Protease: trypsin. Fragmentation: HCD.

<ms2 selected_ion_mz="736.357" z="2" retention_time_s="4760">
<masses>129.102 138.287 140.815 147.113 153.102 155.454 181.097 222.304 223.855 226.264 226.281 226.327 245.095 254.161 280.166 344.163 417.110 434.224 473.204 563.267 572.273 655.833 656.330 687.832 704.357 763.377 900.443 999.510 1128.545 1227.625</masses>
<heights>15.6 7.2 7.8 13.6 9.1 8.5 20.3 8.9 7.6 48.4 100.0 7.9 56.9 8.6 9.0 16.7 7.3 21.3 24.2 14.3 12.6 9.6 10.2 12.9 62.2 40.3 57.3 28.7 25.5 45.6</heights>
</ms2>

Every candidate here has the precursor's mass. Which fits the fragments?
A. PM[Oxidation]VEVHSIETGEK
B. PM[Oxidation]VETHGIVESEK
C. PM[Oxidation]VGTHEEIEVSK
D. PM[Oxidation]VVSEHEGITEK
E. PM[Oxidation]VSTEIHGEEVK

A, PM[Oxidation]VEVHSIETGEK. The counts of b and y ions that match are 13 for A, 8 for B, 6 for C, 6 for D and 6 for E.

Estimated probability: 0.99
Matched peaks: y1 at 147.113; y4 at 434.224; y5 at 563.267; y7 at 763.377; y8 at 900.443; y9 at 999.510; y10 at 1128.545; y11 at 1227.625; y12²⁺ at 687.832; b2 at 245.095; b3 at 344.163; b4 at 473.204; b5 at 572.273; y1-H2O at 129.102; y12-CH4SO²⁺ at 655.833; b2-CH4SO at 181.097; b3-CH4SO at 280.166; precursor-CH4SO²⁺ at 704.357; y12-CH4SO²⁺+i at 656.330